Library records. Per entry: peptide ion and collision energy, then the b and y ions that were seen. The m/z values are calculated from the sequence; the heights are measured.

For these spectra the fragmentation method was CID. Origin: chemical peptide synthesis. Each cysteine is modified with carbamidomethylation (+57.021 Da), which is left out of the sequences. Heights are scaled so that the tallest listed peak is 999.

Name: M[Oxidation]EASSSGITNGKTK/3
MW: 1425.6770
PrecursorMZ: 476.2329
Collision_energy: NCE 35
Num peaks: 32
147.11 14 y1
217.14 9 y4++
248.16 26 y2
274.16 21 y5++
277.09 157 b2
324.69 210 y6++
348.12 112 b3
376.26 32 y3
381.23 49 y7++
409.74 131 y8++
435.15 31 b4
453.26 235 y9++
496.77 190 y10++
522.19 35 b5
540.29 446 y11++
547.32 159 y5
575.81 999 y12++
590.27 6 b12++
609.22 25 b6
640.33 283 y13++
640.79 283 b13++
648.37 329 y6
666.24 136 b7
761.45 33 y7
779.32 35 b8
818.47 10 y8
880.37 6 b9
905.51 5 y9
992.54 3 y10
994.41 2 b10
1051.44 2 b11
1179.53 1 b12

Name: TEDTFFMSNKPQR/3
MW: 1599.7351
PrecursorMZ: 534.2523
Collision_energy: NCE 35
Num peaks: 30
152.09 1 y2++
175.12 2 y1
231.10 115 b2
264.67 1 y4++
303.18 1 y2
321.69 3 y5++
346.12 23 b3
365.20 15 y6++
400.23 21 y3
430.72 22 y7++
447.17 13 b4
504.26 73 y8++
528.33 45 y4
577.79 62 y9++
594.24 8 b5
601.26 1 b10++
628.32 98 y10++
642.37 2 y5
649.79 1 b11++
685.83 999 y11++
713.82 2 b12++
729.40 5 y6
741.31 34 b6
750.35 109 y12++
860.44 3 y7
872.35 2 b7
959.38 1 b8
1007.51 1 y8
1154.58 1 y9
1201.52 1 b10

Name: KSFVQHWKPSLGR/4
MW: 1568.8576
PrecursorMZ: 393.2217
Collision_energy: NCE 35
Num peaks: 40
173.12 2 y3++
175.12 20 y1
182.10 1 b3++
216.13 2 b2
219.81 1 y6+++
232.14 26 y2
243.13 2 b6+++
265.16 77 y5++
295.67 10 b5++
305.16 2 b7+++
327.52 75 y8+++
329.21 60 y6++
345.22 28 y3
363.20 13 b3
364.20 57 b6++
370.21 17 y9+++
380.21 66 b9+++
403.23 42 y10+++
422.25 118 y7++
432.26 48 y4
446.92 10 b11+++
452.25 156 y11+++
457.24 30 b7++
462.27 43 b4
481.26 999 y12+++
490.77 167 y8++
521.29 10 b8++
529.31 122 y5
554.80 18 y9++
590.33 9 b5
604.34 131 y10++
613.33 2 b10++
657.40 14 y6
677.87 5 y11++
698.38 2 b12++
721.39 1 y12++
727.39 2 b6
843.48 5 y7
913.47 8 b7
980.54 1 y8

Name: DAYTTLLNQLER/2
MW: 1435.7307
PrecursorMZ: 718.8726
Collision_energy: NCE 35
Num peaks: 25
304.16 145 y2
350.13 50 b3
386.72 1 y6++
417.25 131 y3
443.26 7 y7++
451.18 77 b4
493.79 6 y8++
544.31 34 y9++
545.30 131 y4
552.23 45 b5
625.84 201 y10++
659.35 999 y5
661.36 22 y11++
665.31 308 b6
772.43 705 y6
778.40 491 b7
885.52 287 y7
892.44 61 b8
986.56 219 y8
1020.50 96 b9
1087.61 184 y9
1133.58 178 b10
1250.67 7 y10
1262.63 125 b11
1321.71 1 y11

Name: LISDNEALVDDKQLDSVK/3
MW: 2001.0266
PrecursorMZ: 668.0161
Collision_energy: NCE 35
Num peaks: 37
227.18 31 b2
246.18 1 y2
314.21 2 b3
333.21 7 y3
345.20 1 y6++
409.24 4 y7++
429.23 1 b4
448.24 1 y4
466.76 9 y8++
524.27 6 y9++
543.28 1 b5
561.32 1 y5
573.80 8 y10++
630.35 15 y11++
665.86 1 y12++
689.38 2 y6
721.36 1 b13++
730.39 6 y13++
743.36 1 b7
777.90 1 b14++
787.41 19 y14++
817.48 2 y7
835.42 6 b15++
844.92 13 y15++
856.44 2 b8
878.93 1 b16++
888.44 999 y16++
932.50 2 y8
944.98 33 y17++
955.51 1 b9
1047.53 2 y9
1070.54 1 b10
1146.60 1 y10
1185.56 1 b11
1259.68 1 y11
1313.66 1 b12
1330.72 1 y12

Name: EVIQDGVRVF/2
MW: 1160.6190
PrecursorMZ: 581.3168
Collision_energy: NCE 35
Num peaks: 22
166.09 33 y1
229.12 144 b2
265.15 108 y2
289.18 1 y5++
342.20 80 b3
410.72 272 y7++
421.26 397 y3
449.24 88 b8++
467.26 594 y8++
470.26 100 b4
498.78 380 b9++
516.80 29 y9++
520.32 131 y4
577.35 5 y5
642.31 30 b6
692.37 999 y6
741.38 83 b7
820.43 433 y7
897.48 104 b8
933.52 170 y8
996.55 75 b9
1032.58 3 y9

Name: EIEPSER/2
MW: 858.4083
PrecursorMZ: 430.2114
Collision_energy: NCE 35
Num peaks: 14
175.12 49 y1
243.13 153 b2
244.63 260 y4++
304.16 36 y2
309.15 111 y5++
365.69 5 y6++
372.18 48 b3
391.19 59 y3
469.23 3 b4
488.25 999 y4
556.26 16 b5
617.29 142 y5
685.30 12 b6
730.37 1 y6

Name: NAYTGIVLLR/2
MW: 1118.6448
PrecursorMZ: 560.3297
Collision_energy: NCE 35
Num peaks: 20
175.12 26 y1
186.09 141 b2
288.20 188 y2
349.15 548 b3
386.26 4 y7++
401.29 214 y3
450.20 298 b4
467.79 99 y8++
500.36 312 y4
503.31 31 y9++
507.22 54 b5
613.44 109 y5
620.30 136 b6
670.46 493 y6
719.37 112 b7
771.51 999 y7
832.46 94 b8
934.57 723 y8
945.54 56 b9
1005.61 8 y9

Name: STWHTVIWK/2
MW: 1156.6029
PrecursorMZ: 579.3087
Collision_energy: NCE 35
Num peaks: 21
189.09 31 b2
273.18 1 y4++
307.14 17 b5++
333.19 332 y2
375.17 18 b3
392.23 193 y6++
413.22 6 b7++
446.28 181 y3
485.27 999 y7++
506.26 33 b8++
512.23 152 b4
535.79 121 y8++
545.34 160 y4
613.27 85 b5
646.39 573 y5
712.34 144 b6
783.45 699 y6
825.43 338 b7
969.53 246 y7
1011.50 165 b8
1070.58 2 y8

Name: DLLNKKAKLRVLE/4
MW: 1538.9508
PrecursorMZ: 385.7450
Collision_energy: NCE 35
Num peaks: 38
148.06 32 y1
229.12 48 b2
238.15 1 b6+++
253.17 1 y6+++
261.14 2 y2
292.67 1 b5++
304.53 1 b8+++
315.20 1 y5++
319.55 3 y8+++
342.20 24 b3
342.22 24 b9+++
356.72 2 b6++
362.24 5 y9+++
392.24 2 b7++
394.26 6 b10+++
400.26 31 y10+++
414.77 10 y7++
427.28 14 b11+++
437.95 999 y11+++
456.25 10 b4
456.29 10 b8++
464.97 320 b12+++
475.65 72 y12+++
478.82 67 y8++
516.31 3 y4
542.86 18 y9++
584.34 4 b5
590.88 5 b10++
599.89 19 y10++
629.40 4 y5
640.41 1 b11++
656.43 3 y11++
696.96 1 b12++
712.44 1 b6
757.49 1 y6
783.47 1 b7
828.53 1 y7
911.57 1 b8

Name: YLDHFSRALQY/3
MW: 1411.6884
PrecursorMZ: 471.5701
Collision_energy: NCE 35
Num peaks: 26
182.08 190 y1
265.12 6 b4++
277.15 53 b2
310.14 19 y2
338.66 13 b5++
369.20 6 y6++
382.17 10 b6++
392.18 6 b3
423.22 8 y3
460.22 112 b7++
494.26 3 y4
495.74 25 b8++
511.26 6 y8++
529.24 16 b4
552.29 96 b9++
568.78 97 y9++
616.31 999 b10++
625.32 25 y10++
650.36 5 y5
676.31 2 b5
737.39 3 y6
763.34 1 b6
884.46 1 y7
919.44 1 b7
990.48 1 b8
1103.56 4 b9

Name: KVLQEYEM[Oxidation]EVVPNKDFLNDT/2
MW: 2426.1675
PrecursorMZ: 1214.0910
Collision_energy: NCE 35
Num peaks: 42
341.25 2 b3
349.14 1 y3
462.22 3 y4
469.31 5 b4
598.36 21 b5
609.29 21 y5
631.32 2 y11++
633.31 5 b10++
724.31 5 y6
731.37 2 b12++
761.42 26 b6
769.36 3 y13++
788.39 1 b13++
833.89 3 y14++
852.41 44 y7
852.44 44 b14++
890.46 52 b7
909.95 32 b15++
915.42 3 y15++
966.45 29 y8
983.48 51 b16++
1037.50 23 b8
1040.03 53 b17++
1043.97 40 y17++
1063.51 999 y9
1097.05 93 b18++
1100.51 19 y18++
1162.57 201 y10
1166.54 55 b9
1261.64 33 y11
1265.61 205 b10
1364.68 866 b11
1390.68 21 y12
1461.73 10 b12
1537.72 29 y13
1575.77 18 b13
1666.76 14 y14
1703.87 18 b14
1818.89 39 b15
1829.83 23 y15
1958.87 8 y16
1965.96 5 b16

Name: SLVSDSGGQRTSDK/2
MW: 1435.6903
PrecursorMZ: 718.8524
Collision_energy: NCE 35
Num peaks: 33
201.12 3 b2
262.14 41 y2
300.19 97 b3
349.17 66 y3
387.22 29 b4
396.20 5 y7++
424.71 11 y8++
450.22 86 y4
468.23 305 y9++
494.25 17 b10++
502.25 95 b5
525.74 64 y10++
569.26 564 y11++
588.29 55 b12++
589.28 59 b6
606.32 105 y5
618.79 999 y12++
645.80 71 b13++
646.30 42 b7
675.34 134 y13++
703.33 112 b8
734.38 61 y6
791.40 151 y7
831.38 58 b9
848.42 252 y8
935.45 912 y9
987.49 148 b10
1050.48 210 y10
1088.53 100 b11
1137.51 593 y11
1175.57 106 b12
1236.58 125 y12
1290.59 435 b13